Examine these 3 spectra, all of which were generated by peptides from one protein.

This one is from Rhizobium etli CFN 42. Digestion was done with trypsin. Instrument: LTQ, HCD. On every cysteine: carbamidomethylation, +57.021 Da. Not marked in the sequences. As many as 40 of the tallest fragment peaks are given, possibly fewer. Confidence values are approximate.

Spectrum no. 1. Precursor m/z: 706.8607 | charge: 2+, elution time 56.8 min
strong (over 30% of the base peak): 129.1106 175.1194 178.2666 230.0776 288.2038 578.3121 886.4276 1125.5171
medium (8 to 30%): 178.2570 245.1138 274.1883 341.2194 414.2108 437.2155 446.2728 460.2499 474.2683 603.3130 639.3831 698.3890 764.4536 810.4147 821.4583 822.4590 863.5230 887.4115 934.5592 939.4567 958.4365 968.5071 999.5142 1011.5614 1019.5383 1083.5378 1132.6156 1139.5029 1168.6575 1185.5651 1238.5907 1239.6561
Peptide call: AADRLPGEEGELR
Chance of being right: 0.99
Peak identities: 175.1194 is y1, 288.2038 is y2, 414.2108 is b4, 474.2683 is y4, 578.3121 is y10++, 603.3130 is y5, 810.4147 is b8, 886.4276 is y8, 939.4567 is b9, 999.5142 is y9, 1125.5171 is b11

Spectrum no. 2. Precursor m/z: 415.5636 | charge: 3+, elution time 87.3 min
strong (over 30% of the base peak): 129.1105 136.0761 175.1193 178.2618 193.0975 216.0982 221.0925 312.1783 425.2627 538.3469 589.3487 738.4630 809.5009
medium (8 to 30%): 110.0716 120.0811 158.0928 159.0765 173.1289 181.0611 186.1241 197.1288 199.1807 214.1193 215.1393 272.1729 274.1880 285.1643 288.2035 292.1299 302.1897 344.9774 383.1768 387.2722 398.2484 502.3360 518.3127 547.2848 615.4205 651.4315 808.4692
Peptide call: SQGYASILLHR
Chance of being right: 0.99
Peak identities: 110.0716 is imm(H), 136.0761 is imm(Y), 158.0928 is y1-NH3, 159.0765 is int AS, 175.1193 is y1, 193.0975 is int GY-CO, 216.0982 is b2, 221.0925 is int GY, 292.1299 is int GYA, 312.1783 is y2, 425.2627 is y3, 538.3469 is y4, 651.4315 is y5, 738.4630 is y6, 809.5009 is y7

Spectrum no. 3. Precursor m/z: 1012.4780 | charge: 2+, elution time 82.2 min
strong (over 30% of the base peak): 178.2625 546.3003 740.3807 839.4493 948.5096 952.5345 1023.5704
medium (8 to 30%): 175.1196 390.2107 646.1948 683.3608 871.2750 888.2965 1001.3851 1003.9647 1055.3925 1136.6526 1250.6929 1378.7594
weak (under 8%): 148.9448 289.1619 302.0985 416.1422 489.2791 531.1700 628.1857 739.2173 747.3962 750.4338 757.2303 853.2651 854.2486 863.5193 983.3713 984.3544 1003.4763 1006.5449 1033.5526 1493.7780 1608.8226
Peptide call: DGENDDQNIAIVGHGVTNR
Chance of being right: 0.99
Peak identities: 175.1196 is y1, 289.1619 is y2, 302.0985 is b3, 390.2107 is y3, 416.1422 is b4, 489.2791 is y4, 531.1700 is b5, 546.3003 is y5, 628.1857 is b6-H2O, 646.1948 is b6, 683.3608 is y6, 740.3807 is y7, 747.3962 is y14++, 757.2303 is b7-NH3, 839.4493 is y8, 871.2750 is b8-NH3, 888.2965 is b8, 952.5345 is y9, 983.3713 is b9-H2O, 984.3544 is b9-NH3, 1001.3851 is b9, 1003.4763 is parent-H2O++, 1003.9647 is parent-NH3++, 1006.5449 is y10-NH3, 1023.5704 is y10, 1055.3925 is b10-NH3, 1136.6526 is y11, 1250.6929 is y12, 1378.7594 is y13, 1493.7780 is y14, 1608.8226 is y15

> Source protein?
Phosphoglycerate mutase protein (RHE_CH02353, Q2K7Q3).

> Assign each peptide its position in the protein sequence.
DGENDDQNIAIVGHGVTNR (160-178), SQGYASILLHR (211-221), AADRLPGEEGELR (222-234).

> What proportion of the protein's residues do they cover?
The peptides include 43 of the 249 residues of the protein (17%).